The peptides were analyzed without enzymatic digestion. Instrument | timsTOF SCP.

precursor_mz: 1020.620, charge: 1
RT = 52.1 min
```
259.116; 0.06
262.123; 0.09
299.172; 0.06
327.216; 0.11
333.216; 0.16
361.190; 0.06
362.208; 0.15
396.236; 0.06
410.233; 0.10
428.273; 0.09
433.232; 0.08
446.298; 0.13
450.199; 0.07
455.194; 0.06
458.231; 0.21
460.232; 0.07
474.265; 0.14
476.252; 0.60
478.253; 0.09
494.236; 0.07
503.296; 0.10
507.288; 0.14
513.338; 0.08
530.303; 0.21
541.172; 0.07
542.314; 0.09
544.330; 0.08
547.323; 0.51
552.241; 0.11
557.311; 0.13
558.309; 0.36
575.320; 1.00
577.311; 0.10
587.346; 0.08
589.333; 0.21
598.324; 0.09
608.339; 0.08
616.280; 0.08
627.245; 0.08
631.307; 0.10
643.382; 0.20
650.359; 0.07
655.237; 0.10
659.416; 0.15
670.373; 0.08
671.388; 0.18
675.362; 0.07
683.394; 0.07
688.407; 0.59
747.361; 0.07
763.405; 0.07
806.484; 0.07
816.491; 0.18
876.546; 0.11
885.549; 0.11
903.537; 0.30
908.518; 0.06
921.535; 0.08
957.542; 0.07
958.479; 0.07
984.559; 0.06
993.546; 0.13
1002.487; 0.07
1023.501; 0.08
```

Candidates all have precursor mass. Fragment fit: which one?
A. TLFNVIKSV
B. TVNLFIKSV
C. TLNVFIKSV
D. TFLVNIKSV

Best fit: A

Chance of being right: 0.99
Ion assignments: 575.320 -> b5 | 476.252 -> b4 | 688.407 -> b6 | 547.323 -> a5 | 903.537 -> b8 | 816.491 -> b7 | 671.388 -> b6-NH3 | 333.216 -> y3 | 362.208 -> b3 | 659.416 -> y6 | 446.298 -> y4 | 557.311 -> b5-H2O | 262.123 -> int FN | 806.484 -> y7 | 361.190 -> int FNV